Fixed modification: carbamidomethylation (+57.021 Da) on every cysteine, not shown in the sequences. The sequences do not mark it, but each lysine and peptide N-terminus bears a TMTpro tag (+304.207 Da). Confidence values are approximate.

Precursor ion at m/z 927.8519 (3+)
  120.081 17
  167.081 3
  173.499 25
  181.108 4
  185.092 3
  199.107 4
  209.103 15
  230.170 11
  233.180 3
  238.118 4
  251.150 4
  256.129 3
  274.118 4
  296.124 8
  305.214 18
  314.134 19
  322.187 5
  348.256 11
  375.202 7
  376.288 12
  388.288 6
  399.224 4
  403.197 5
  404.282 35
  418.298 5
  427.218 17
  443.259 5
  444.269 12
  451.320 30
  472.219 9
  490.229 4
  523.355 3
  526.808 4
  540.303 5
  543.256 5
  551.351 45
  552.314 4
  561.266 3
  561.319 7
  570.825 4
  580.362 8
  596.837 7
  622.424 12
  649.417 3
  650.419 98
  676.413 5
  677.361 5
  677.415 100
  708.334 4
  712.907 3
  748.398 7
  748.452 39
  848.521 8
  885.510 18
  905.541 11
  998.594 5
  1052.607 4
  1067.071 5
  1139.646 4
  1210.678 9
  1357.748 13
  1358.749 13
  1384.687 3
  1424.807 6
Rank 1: VFVPTGFSAFPSELLHAPEK
P(correct): 99%
Modified residues: only the fixed ones; Calculated mass: 2780.5398 Da; Matched intensity: 80%; Neutral mass: 2780.534 Da; Order taken from the database: P4-T5, P11-L14
Peak assignments: immonium F (120.081), internal PS-18 (167.081), internal HA-28 (181.108), internal PS (185.092), internal PT (199.107), internal HA (209.103), internal PTG-18 (238.118), internal LH (251.150), internal PTG (256.129), internal PSE-18 (296.124), cleaved tag (305.214), internal PSE (314.134), internal LHA (322.187), a1 (376.288), internal PTGF (403.197), b1 (404.282), internal PSEL (427.218), y5^2 (443.259), y1 (451.320), internal PTGFS (490.229), a2 (523.355), internal PSELL (540.303), b2 (551.351), internal PTGFSA (561.266), y2 (580.362), a3 (622.424), b3 (650.419), internal PSELLH (677.361), y3 (677.415), y10^2 (712.907), y4 (748.452), b5 (848.521), y5 (885.510), b6 (905.541), y6 (998.594), b7 (1052.607), b8 (1139.646), b9 (1210.678), b10 (1357.748), b10 isotope (1358.749), y10 (1424.807)

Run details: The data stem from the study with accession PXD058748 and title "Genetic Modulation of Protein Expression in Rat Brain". Sample organism: Rattus norvegicus. The sample: material: whole brain. Digest: trypsin. How were the spectra acquired? On Orbitrap Fusion, using HCD.